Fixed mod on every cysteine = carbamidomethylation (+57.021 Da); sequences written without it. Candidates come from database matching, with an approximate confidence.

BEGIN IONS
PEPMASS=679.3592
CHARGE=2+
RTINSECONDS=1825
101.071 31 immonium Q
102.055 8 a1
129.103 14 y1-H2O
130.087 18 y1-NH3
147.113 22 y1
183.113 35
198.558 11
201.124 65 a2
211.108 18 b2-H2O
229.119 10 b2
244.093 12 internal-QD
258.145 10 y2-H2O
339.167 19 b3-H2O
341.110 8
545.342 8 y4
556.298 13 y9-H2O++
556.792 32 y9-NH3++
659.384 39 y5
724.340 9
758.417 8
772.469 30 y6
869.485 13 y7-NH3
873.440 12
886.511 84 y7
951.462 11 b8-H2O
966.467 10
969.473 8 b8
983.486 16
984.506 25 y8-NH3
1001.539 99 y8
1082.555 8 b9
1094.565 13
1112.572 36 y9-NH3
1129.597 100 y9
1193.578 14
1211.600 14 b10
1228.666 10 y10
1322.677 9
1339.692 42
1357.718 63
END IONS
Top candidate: EVQDNLNRLEK
How sure: 0.99
Other possibilities: none in contention
Modified residues: none | Formula: C56H96N18O21 | Calculated monoisotopic mass: 1356.6997 Da | Precursor error: +3.0 ppm | Matched intensity: 75% | Bond coverage: 10 of 10 | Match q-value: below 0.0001 | Measured neutral mass: 1356.704 Da

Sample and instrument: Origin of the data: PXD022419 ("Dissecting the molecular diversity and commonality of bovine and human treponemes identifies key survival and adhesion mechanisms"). The sample: organism: Treponema phagedenis; material: cell pellet. Protease: trypsin. The instrument used was Q Exactive.